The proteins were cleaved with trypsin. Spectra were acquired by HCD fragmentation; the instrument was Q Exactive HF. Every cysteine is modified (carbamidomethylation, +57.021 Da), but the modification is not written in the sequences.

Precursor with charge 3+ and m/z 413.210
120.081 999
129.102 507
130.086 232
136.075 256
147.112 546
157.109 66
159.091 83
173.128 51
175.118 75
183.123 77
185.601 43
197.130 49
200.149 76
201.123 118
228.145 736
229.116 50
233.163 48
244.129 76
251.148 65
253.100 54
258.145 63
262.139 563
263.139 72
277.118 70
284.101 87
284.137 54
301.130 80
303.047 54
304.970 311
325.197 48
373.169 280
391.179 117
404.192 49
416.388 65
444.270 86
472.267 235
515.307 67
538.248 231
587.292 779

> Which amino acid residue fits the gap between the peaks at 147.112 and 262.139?
The gap amounts to 115.027; the matching residue is asparagine (N) with deamidation at residue mass 115.027.

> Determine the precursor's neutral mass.
1236.608 Da, obtained as 3 × (m/z − 1.00728).

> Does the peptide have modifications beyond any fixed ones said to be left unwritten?
Yes, as follows: deamidation on N9.

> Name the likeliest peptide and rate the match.
* RAPFDLFEN[+0.9840]K (confidence 99%)

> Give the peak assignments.
120.081 imm. F
129.102 y1-H2O
130.086 y1-NH3
147.112 y1
200.149 a2
201.123 internal DL-CO
228.145 b2
229.116 internal DL
244.129 y2-H2O
262.139 y2
277.118 internal FE
325.197 b3
373.169 y3-H2O
391.179 y3
444.270 a4
472.267 b4
538.248 y4
587.292 b5

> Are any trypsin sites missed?
1, C-terminal to R1.